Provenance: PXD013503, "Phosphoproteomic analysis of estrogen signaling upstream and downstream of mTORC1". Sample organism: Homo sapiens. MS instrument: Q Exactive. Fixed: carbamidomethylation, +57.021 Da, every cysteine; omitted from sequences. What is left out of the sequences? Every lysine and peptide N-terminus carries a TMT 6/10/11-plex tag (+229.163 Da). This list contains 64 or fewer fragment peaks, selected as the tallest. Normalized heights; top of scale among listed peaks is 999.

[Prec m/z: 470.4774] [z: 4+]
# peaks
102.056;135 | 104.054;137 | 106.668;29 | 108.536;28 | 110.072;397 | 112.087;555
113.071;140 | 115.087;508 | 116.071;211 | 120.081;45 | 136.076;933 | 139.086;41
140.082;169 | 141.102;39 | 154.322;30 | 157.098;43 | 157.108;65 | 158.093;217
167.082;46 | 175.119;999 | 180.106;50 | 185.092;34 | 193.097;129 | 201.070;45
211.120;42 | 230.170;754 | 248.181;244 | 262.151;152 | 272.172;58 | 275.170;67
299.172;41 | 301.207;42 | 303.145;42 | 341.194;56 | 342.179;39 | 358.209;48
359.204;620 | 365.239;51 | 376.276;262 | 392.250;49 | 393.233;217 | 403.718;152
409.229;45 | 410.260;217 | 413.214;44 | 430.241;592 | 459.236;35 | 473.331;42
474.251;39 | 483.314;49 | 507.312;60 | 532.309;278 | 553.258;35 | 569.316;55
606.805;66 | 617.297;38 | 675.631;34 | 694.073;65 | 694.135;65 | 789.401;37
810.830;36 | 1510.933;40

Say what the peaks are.
175.119: y1 | 262.151: y2 | 359.204: y3 | 180.106: y3²⁺ | 430.241: y4 | 403.718: y7²⁺ | 393.233: b1 | 275.170: b2²⁺ | 157.108: y1-H2O | 158.093: y1-NH3 | 341.194: y3-H2O | 342.179: y3-NH3 | 413.214: y4-NH3 | 569.316: y5-NH3 | 789.401: y7-NH3 | 459.236: y8-H2O²⁺ | 532.309: b2-NH3 | 358.209: b4-H3PO4²⁺ | 365.239: a1 | 157.098: PS-CO internal | 167.082: PS-H2O internal | 185.092: PS internal | 102.056: imm. E | 104.054: imm. M | 112.087: imm. R-NH3 | 136.076: imm. Y | 230.170: tag ion

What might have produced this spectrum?
  YRPS[Phospho]MEGYRAPSR | secure

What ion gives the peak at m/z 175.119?
m/z 175.119 is labelled y1, which refers to the last residue (R), charge 1+.